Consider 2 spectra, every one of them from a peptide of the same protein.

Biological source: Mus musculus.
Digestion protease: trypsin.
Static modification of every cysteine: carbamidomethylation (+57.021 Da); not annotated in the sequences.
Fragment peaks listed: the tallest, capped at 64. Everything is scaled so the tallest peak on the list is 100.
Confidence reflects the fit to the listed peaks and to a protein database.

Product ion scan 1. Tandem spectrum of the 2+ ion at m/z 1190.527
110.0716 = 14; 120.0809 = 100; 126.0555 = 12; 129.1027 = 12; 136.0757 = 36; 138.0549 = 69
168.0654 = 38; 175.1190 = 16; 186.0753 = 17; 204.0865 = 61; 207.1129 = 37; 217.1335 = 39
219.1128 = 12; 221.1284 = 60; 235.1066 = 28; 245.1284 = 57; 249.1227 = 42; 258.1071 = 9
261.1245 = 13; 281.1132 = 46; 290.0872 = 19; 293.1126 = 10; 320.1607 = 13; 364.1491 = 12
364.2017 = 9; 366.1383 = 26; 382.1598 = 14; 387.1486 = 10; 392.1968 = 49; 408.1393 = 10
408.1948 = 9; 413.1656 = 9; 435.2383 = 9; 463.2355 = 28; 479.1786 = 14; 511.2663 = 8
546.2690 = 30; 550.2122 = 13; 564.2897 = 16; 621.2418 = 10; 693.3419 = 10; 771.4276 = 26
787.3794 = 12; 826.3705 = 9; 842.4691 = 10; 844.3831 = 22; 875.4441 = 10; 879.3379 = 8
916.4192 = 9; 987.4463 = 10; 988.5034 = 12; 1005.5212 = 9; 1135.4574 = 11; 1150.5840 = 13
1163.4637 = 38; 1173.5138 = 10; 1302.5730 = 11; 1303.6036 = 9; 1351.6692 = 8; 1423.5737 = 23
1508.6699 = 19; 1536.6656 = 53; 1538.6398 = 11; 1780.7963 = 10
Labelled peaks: imm H 110.0716, imm F 120.0809, imm Y 136.0757, a2 207.1129, b2 235.1066, internal DAA 258.1071, y2 281.1132, internal FAT 320.1607, b3 364.1491, y3 382.1598, internal EDAA 387.1486, internal PFF 392.1968, internal YED 408.1393, internal PFFA 463.2355, b4 479.1786, internal HPYI 511.2663, b5 550.2122, b6 621.2418, y7-H2O 826.3705, y7 844.3831, b8 879.3379, b10 1163.4637, b12 1423.5737, a13 1508.6699, b13 1536.6656, b15 1780.7963
Putative peptide: AYEDAAEEFHPYIPFFATFD
Est. probability: 99%

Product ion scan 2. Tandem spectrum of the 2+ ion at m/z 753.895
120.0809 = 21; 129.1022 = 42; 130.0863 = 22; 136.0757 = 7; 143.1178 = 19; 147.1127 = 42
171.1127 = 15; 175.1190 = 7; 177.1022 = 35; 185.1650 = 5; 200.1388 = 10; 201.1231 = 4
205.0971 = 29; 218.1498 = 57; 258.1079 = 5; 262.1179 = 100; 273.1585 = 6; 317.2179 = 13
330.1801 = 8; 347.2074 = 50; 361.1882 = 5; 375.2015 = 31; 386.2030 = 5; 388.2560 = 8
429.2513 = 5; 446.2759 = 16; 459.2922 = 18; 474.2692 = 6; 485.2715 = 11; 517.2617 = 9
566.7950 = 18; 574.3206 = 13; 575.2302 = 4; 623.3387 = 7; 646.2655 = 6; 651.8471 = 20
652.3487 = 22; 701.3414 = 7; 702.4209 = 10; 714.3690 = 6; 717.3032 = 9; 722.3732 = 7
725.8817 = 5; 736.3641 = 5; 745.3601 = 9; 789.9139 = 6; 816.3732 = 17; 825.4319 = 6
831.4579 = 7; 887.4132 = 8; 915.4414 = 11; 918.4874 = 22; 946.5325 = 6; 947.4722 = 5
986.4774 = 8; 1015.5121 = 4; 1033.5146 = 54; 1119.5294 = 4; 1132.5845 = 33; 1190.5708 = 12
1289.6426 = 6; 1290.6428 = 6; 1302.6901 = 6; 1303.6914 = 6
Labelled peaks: imm F 120.0809, y1-H2O 129.1022, y1-NH3 130.0863, internal GL-CO 143.1178, y1 147.1127, internal GL 171.1127, a2 177.1022, y2-H2O 200.1388, y2-NH3 201.1231, b2 205.0971, y2 218.1498, internal DAA 258.1079, b3 262.1179, y3 317.2179, a4 347.2074, b4 375.2015, internal KDAA 386.2030, y4 388.2560, a5 446.2759, y5 459.2922, b5 474.2692, y10(2+) 517.2617, y11(2+) 566.7950, y6 574.3206, y12(2+) 623.3387, y13(2+) 651.8471, y13(2+) iso1 652.3487, y7 702.4209, y8 831.4579, y9 918.4874, y10-H2O 1015.5121, y10 1033.5146, b11 1119.5294, y11 1132.5845, b12 1190.5708, b13 1289.6426, b13 iso1 1290.6428, y13 1302.6901, y13 iso1 1303.6914
Putative peptide: GFGLVDSEKDAAVAK
Est. probability: 99%

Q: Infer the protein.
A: Calsequestrin-1 (Casq1, O09165).

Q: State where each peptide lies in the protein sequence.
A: GFGLVDSEKDAAVAK (105-119), AYEDAAEEFHPYIPFFATFD (196-215).

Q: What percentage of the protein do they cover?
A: The protein has 405 residues and they cover 35 of them (9%).